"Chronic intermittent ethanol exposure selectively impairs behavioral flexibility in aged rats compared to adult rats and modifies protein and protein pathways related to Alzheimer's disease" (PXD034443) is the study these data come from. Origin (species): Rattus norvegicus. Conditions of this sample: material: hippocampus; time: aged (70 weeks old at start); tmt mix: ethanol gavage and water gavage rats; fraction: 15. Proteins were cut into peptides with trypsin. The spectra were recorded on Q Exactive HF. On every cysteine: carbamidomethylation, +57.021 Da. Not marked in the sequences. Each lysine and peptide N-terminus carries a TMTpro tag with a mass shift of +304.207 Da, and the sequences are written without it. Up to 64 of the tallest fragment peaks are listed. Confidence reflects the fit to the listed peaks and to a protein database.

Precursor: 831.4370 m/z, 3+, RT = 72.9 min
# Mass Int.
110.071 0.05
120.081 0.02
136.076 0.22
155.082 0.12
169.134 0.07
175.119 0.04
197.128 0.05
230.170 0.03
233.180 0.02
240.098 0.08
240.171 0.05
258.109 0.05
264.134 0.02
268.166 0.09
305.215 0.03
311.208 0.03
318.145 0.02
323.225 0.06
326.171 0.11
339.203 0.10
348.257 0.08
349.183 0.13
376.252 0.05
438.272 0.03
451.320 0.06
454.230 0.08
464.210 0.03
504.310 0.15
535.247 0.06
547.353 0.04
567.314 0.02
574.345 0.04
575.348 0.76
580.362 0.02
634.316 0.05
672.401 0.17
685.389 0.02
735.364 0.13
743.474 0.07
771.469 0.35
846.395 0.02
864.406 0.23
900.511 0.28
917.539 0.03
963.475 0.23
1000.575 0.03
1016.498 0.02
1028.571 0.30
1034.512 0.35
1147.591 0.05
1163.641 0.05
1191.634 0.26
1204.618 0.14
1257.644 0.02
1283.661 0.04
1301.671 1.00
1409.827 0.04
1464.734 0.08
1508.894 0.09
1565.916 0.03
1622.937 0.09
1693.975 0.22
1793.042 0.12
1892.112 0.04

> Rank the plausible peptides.
AQAPVEQYPGIAVETVADSSR
How sure: 99%

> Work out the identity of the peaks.
y1 175.119; y3 349.183; y4 464.210; y5 535.247; y6 634.316; y7 735.364; y8 864.406; y9 963.475; y10 1034.512; y11 1147.591; y12 1204.618; y13 1301.671; y14 1464.734; b1 376.252; b2 504.310; b3 575.348; b4 672.401; b5 771.469; b6 900.511; b7 1028.571; b8 1191.634; y8-H2O 846.395; y10-H2O 1016.498; y13-H2O 1283.661; a1 348.257; a3 547.353; a5 743.474; a7 1000.575; a8 1163.641; int. PG 155.082; int. PV-CO 169.134; int. PV 197.128; int. EQ-H2O 240.098; int. EQ 258.109; int. APV 268.166; int. YPG 318.145; int. PVE 326.171; int. PGIA 339.203; int. PGIAV 438.272; int. PVEQ 454.230; int. PGIAVE 567.314; immonium Y 136.076; cleaved tag 305.215

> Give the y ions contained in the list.
y1, y3, y4, y5, y6, y7, y8, y9, y10, y11, y12, y13 and y14.

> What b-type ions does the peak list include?
b1, b2, b3, b4, b5, b6, b7 and b8.

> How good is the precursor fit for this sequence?
A theoretical m/z of 831.4366 puts the error at +0.5 ppm.

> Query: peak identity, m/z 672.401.
Identity of m/z 672.401: b4 - the first 4 residues (AQAP), charge 1+.